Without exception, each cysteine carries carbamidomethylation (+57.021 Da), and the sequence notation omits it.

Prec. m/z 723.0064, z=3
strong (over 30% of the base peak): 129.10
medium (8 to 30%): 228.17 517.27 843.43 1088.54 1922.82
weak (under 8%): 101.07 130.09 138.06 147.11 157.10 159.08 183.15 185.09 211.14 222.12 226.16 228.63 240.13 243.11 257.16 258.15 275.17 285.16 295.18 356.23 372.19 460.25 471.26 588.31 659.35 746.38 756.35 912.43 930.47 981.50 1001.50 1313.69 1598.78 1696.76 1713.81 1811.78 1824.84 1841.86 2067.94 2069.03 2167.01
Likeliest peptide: VKQDSES[+79.9663]PKSASPSAAGGQQK [0.75]; VKQDS[+79.9663]ESPKSASPSAAGGQQK [0.25]
Localization is not certain.
Protein match: Zinc finger protein 800 (Znf800, Q0VEE6)
Position in protein: 449-469
Protein's organism: Mus musculus
Identified fragments for the leading candidate: {"y1": 147.11, "y2": 275.17, "y4": 460.25, "y5": 517.27, "y6": 588.31, "y7": 659.35, "y8": 746.38, "y9": 843.43, "y10": 930.47, "y11": 1001.50, "y12": 1088.54, "y14": 1313.69, "y17": 1696.76, "y18": 1811.78, "y20": 2067.94, "b2": 228.17, "b3": 356.23, "b4": 471.26, "y1-H2O": 129.10, "y1-NH3": 130.09, "y2-H2O": 257.16, "y2-NH3": 258.15, "y17-H3PO4": 1598.78, "y18-H3PO4": 1713.81, "y19-H3PO4": 1841.86, "y19-NH3": 1922.82, "b2-NH3": 211.14, "b7-H3PO4": 756.35, "b9-H3PO4": 981.50, "precursor": 2167.01, "int SP-CO": 157.10, "int SA": 159.08, "int SP": 185.09, "int PK": 226.16, "int GGQ": 243.11, "int KQD": 372.19, "immonium Q": 101.07}

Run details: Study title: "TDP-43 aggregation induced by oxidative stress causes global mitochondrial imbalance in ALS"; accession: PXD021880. The analysed material came from Mus musculus. Proteins were proteolysed with trypsin. MS used: Q Exactive HF. The peak lists were processed by MaxQuant, which moves fragments of known charge to their 1+ m/z.